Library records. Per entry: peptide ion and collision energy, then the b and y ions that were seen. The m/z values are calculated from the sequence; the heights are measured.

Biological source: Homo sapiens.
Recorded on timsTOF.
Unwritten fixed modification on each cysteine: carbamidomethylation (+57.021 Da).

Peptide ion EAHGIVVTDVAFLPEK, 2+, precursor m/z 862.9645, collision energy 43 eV
[338.146,588] "b3"
[373.208,999] "y3"
[395.167,644] "b4"
[486.292,459] "y4"
[508.251,443] "b5"
[607.320,491] "b6"
[704.398,379] "y6"
[803.466,596] "y7"
[807.436,427] "b8"
[1019.541,653] "y9"
[1118.609,443] "y10"
[1239.637,532] "b12"
[1387.783,282] "y13"

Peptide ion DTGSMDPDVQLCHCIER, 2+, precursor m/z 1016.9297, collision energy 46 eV
[492.176,999] "b5"
[714.335,870] "y5"
[874.366,752] "y6"
[918.351,129] "b9"
[1115.508,346] "y8"
[1159.494,594] "b11"

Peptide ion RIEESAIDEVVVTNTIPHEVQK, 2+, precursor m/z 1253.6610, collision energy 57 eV
[374.240,962] "y3"
[737.394,999] "y6"
[914.458,378] "b8"
[951.526,889] "y8"
[1265.685,134] "y11"

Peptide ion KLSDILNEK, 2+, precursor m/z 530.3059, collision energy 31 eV
[276.155,861] "y2"
[390.198,913] "y3"
[503.282,887] "y4"
[557.329,999] "b5"
[616.366,353] "y5"
[670.413,448] "b6"
[731.393,500] "y6"
[784.456,887] "b7"
[818.425,500] "y7"
[931.509,646] "y8"

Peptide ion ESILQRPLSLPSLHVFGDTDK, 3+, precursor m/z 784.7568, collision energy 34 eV
[330.166,999] "b3"
[364.208,783] "b6++"
[459.719,874] "y8++"
[535.236,295] "y5"
[569.335,726] "b10++"
[608.304,840] "y11++"
[682.304,238] "y6"
[781.373,908] "y7"
[786.449,340] "b14++"
[835.983,874] "b15++"
[918.432,624] "y8"
[1024.579,488] "b9"
[1031.516,693] "y9"
[1046.065,704] "b19++"
[1103.579,726] "b20++"
[1137.663,102] "b10"
[1215.600,397] "y11"
[1321.747,159] "b12"

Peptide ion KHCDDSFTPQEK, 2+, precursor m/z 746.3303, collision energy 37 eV
[404.214,521] "y3"
[426.192,793] "b3"
[501.267,999] "y4"
[541.219,514] "b4"
[602.314,970] "y5"
[656.246,566] "b5"
[743.278,705] "b6"
[749.383,830] "y6"
[836.415,287] "y7"
[890.346,551] "b7"
[951.442,184] "y8"
[991.394,566] "b8"
[1066.469,521] "y9"
[1216.505,566] "b10"
[1226.499,632] "y10"
[1363.558,191] "y11"

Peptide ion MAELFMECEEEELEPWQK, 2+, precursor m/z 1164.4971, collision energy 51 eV
[203.085,914] "b2"
[332.127,560] "b3"
[445.212,877] "b4"
[461.251,548] "y3"
[558.303,987] "y4"
[592.280,158] "b5"
[687.346,999] "y5"
[723.320,548] "b6"
[800.430,962] "y6"
[852.363,292] "b7"
[929.473,585] "y7"
[1012.394,658] "b8"
[1058.515,658] "y8"
[1141.436,451] "b9"
[1187.558,110] "y9"
[1316.600,110] "y10"

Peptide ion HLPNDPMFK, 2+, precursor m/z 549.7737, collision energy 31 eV
[251.150,362] "b2"
[294.181,223] "y2"
[462.246,178] "b4"
[522.274,660] "y4"
[577.273,94] "b5"
[637.301,146] "y5"
[674.326,139] "b6"
[751.344,131] "y6"
[805.366,197] "b7"
[848.397,999] "y7"
[952.435,122] "b8"
[961.481,260] "y8"

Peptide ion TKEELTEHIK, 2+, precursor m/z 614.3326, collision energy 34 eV
[359.193,597] "b3"
[397.256,565] "y3"
[526.298,999] "y4"
[601.319,369] "b5"
[627.346,662] "y5"
[831.409,879] "b7"
[869.473,456] "y7"
[968.468,521] "b8"
[998.515,858] "y8"

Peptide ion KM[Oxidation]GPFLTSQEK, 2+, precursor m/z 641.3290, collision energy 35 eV
[491.246,700] "y4"
[577.280,399] "b5"
[592.294,999] "y5"
[690.364,337] "b6"
[705.378,392] "y6"
[791.412,278] "b7"
[949.499,326] "y8"